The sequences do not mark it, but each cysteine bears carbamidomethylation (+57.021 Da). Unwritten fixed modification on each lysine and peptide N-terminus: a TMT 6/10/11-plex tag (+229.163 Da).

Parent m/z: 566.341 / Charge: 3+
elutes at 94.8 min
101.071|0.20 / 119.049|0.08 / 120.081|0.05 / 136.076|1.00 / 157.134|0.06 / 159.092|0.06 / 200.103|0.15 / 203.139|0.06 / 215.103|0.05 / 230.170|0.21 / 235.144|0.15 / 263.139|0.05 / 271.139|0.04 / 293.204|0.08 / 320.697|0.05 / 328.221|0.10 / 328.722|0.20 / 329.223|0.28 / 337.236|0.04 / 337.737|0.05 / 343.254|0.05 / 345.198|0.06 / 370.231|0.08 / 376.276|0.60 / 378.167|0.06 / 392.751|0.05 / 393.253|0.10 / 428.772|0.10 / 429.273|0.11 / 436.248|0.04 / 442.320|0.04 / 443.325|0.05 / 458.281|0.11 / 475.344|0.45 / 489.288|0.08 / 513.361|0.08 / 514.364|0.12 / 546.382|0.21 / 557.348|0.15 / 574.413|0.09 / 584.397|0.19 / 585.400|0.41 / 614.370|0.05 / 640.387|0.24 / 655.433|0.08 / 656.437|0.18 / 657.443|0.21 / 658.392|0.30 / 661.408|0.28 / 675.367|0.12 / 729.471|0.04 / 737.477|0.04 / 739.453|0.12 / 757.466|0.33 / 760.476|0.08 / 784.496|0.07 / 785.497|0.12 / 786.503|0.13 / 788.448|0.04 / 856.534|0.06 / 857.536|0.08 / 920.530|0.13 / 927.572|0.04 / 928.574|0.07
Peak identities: y1 +K (376.276) | y2 +V (475.344) | y3 +V (574.413) | y4 +Y (737.477) | b3 +AST (489.288) | b4 +W (675.367) | b5 +L (788.448) | b2-H2O (370.231) | imm Y (136.076) | imm W (159.092) | cleaved tag (230.170)
Best match: ASTWLTAYVVK
Posterior probability: 0.99
Chemical formula: C75[13C]8H131N15[15N]2O20 | Calculated mass: 1695.9965 Da | Backbone bonds with an ion: 7 of 10 | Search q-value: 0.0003 | Protein: Complement C3 (C3, A0ABI8ASK7) | Species: Felis catus

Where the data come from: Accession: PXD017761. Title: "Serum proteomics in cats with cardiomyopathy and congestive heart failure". This sample is of Felis catus origin. Recorded for this sample: material: serum. Enzyme: trypsin. Instrument of acquisition: Q Exactive.